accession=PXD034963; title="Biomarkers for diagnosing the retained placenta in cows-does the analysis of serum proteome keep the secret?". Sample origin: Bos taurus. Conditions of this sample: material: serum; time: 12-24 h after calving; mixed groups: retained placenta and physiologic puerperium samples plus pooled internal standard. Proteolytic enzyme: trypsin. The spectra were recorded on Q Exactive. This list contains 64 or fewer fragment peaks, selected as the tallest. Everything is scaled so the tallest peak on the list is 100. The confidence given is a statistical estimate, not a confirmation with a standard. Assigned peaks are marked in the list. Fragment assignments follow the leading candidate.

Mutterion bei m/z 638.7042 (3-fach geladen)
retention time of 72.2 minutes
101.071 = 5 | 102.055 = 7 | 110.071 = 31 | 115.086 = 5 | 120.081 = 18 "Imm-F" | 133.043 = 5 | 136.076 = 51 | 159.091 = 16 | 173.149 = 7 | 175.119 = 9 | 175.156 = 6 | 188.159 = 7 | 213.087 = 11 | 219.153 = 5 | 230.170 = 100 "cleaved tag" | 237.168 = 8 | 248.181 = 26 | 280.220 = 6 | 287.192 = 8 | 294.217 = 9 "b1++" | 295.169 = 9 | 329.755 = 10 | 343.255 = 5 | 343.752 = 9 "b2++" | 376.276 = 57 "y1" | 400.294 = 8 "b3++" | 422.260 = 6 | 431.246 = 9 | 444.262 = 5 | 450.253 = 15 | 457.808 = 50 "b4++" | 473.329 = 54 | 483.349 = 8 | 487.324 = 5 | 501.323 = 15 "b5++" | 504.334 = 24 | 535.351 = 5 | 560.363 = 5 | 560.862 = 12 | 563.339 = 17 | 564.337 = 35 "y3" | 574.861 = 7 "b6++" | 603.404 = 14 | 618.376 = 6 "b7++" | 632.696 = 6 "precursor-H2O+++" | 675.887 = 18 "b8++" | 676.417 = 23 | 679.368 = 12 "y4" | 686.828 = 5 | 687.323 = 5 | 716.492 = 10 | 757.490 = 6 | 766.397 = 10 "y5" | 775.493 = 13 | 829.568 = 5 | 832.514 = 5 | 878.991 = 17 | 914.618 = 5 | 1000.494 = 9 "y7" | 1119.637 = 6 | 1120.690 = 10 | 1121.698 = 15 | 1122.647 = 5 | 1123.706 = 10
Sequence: [+229.1629]-K[+229.1629]VLDSFSN[+0.9840]GMK[+229.1629]
Match probability: 99%
Other candidates: -
Modified residues: a TMT 6/10/11-plex tag on the N-terminus, a TMT 6/10/11-plex tag on K1, deamidation on N8 and a TMT 6/10/11-plex tag on K11
Bonds covered: 9 of 10
Source protein: Hemoglobin subunit beta (HBB, P02070)
Neutral mass: 1913.091 Da